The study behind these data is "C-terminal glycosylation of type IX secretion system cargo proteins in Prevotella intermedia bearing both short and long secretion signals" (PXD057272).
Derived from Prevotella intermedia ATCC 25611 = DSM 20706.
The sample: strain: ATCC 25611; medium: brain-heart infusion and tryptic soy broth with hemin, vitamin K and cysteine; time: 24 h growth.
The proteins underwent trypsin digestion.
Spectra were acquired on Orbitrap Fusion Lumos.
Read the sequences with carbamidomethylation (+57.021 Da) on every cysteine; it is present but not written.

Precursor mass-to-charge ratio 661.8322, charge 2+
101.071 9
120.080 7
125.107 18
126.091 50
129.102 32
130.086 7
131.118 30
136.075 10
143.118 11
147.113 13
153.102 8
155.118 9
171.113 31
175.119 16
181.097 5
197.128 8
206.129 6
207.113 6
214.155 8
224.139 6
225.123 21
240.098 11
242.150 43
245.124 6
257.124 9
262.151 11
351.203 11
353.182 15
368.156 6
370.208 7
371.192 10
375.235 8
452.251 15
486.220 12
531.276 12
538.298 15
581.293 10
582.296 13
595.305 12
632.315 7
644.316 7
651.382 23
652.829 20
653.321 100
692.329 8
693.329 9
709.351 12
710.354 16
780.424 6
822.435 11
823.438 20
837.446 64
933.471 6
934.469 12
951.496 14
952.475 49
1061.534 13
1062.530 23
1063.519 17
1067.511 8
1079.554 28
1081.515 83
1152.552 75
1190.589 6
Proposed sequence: QLEEKFGTENK
Reliability: more likely than not
Alternative assignments: QELEKFGTENK, less likely
These differ by one swap of neighbours.
Precursor neutral mass: 1321.650 Da
Marked peaks (best match): 147.113 [y1], 823.438 [y7], 952.475 [y8], 1081.515 [y9], 242.150 [b2], 371.192 [b3], 933.471 [b8], 129.102 [y1-H2O], 130.086 [y1-NH3], 934.469 [y8-H2O], 1063.519 [y9-H2O], 224.139 [b2-H2O], 225.123 [b2-NH3], 353.182 [b3-H2O], 101.071 [a1], 214.155 [a2], 652.829 [parent-H2O++], 653.321 [parent-NH3++], 120.080 [imm(F)]
Likely co-fragmented peptide: LQQQLQETGFK, 2+, precursor 660.35. Ions: 351.203 [y3], 370.208 [b3], 452.251 [y4], 581.293 [y5], 709.351 [y6], 822.435 [y7]